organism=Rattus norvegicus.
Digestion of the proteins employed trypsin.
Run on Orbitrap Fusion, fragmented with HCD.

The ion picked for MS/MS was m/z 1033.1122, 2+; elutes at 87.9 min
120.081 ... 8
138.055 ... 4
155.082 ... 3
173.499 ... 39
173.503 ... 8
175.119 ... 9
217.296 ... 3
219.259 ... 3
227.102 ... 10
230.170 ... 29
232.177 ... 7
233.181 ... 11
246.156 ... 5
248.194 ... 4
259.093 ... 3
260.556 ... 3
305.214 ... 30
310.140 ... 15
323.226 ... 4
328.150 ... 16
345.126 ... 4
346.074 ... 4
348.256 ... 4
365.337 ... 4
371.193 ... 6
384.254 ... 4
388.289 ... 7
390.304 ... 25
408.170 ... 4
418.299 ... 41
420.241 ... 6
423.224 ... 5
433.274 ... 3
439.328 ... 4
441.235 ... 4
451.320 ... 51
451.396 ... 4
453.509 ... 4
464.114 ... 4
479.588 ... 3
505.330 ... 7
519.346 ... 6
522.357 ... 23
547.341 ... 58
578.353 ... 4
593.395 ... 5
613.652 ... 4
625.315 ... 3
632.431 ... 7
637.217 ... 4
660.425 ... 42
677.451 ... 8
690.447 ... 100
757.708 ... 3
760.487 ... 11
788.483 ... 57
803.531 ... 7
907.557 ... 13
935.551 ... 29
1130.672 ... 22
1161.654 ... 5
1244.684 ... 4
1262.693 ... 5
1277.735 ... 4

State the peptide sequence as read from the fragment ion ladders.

The neutral mass is 2064.210 Da for the 2+ precursor at m/z 1033.1122.

y series | from C-terminus | start H2O + H+ (19.018):
y1 451.320: +432.302 = K(+304.21)
y2 522.357: +71.037 = A
y3 593.395: +71.038 = A
y4 690.447: +97.052 = P
y5 803.531: +113.084 = L/I
y? 1130.672: +327.141 = a gap of unknown composition
y? 1277.735: +147.063 = F
From the last y ion to the intact peptide (MH+): 787.48 = a gap of unknown composition

From the N-terminus, the b series, with one proton (1.007) as its origin:
b1 418.299: +417.292 = L/I with the terminal +304.21
b2 547.341: +129.042 = E
b3 660.425: +113.084 = L/I
b4 788.483: +128.058 = Q
b5 935.551: +147.068 = F
b7 1161.654: +226.103 = a gap that could be E + P
b8 1262.693: +101.039 = T

These steps get as far as [TMTpro]-LELQF(226.103 Da)TLPAAK[TMTpro], leaving the gaps open. Read L as L or I.

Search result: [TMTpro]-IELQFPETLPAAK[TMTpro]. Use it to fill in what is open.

The gap of 226.103 is PE, calculated 226.095.
Peptide mass: 2064.212 Da (calculated).

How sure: confident, 99%
Labelled peaks:
* 451.320 = y1
* 522.357 = y2
* 593.395 = y3
* 690.447 = y4
* 803.531 = y5
* 1130.672 = y8
* 1277.735 = y9
* 418.299 = b1
* 547.341 = b2
* 660.425 = b3
* 788.483 = b4
* 935.551 = b5
* 1161.654 = b7
* 1262.693 = b8
* 505.330 = y2-17
* 1244.684 = b8-18
* 390.304 = a1
* 519.346 = a2
* 632.431 = a3
* 760.487 = a4
* 907.557 = a5
* 227.102 = int. PE
* 310.140 = int. PET-18
* 328.150 = int. PET
* 371.193 = int. ELQ
* 441.235 = int. PETL
* 120.081 = Imm-F
* 305.214 = cleaved tag